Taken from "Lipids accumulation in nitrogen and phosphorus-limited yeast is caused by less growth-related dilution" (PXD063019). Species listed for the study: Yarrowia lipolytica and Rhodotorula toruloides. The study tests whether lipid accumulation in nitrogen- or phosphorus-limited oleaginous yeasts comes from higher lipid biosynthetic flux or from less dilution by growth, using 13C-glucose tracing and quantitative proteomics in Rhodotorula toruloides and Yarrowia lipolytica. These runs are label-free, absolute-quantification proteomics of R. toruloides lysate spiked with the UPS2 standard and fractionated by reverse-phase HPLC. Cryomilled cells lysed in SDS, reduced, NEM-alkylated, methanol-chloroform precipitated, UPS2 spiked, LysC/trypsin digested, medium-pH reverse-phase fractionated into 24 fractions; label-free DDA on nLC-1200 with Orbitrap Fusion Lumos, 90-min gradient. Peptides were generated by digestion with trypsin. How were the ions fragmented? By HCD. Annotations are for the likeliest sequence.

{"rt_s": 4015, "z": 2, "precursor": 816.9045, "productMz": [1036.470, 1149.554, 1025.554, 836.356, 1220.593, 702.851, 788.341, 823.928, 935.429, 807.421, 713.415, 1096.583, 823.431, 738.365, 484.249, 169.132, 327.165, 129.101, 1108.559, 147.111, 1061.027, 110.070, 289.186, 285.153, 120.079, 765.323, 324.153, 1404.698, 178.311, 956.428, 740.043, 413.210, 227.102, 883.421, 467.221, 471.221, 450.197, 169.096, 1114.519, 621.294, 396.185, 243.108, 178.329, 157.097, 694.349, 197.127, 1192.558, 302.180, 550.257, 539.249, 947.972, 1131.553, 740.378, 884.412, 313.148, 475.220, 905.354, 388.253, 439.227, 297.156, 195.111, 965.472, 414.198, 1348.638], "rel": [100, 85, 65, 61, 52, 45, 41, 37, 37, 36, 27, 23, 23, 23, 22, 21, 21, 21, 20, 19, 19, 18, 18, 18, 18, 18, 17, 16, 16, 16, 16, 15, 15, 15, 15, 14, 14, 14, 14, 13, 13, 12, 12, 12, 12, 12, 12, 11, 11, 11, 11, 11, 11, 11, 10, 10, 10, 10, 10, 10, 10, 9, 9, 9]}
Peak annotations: 120.079: imm. F | 129.101: y(1)-H2O | 147.111: y(1) | 285.153: b(3) | 396.185: b(4)-NH3 | 413.210: b(4) | 467.221: b(5)-NH3 | 484.249: b(5) | 765.323: y(5) | 836.356: y(6) | 935.429: y(7) | 1036.470: y(8) | 1131.553: y(9)-H2O | 1149.554: y(9) | 1192.558: b(11)-H2O | 1220.593: y(10) | 1348.638: y(11)
Best candidate: LGNQALTVAC[Nethylmaleimide]NFEK (confident, 99%)
Precursor error: -2.0 ppm | Matched intensity: 39% | Order taken from the database: L1-N3, C10-E13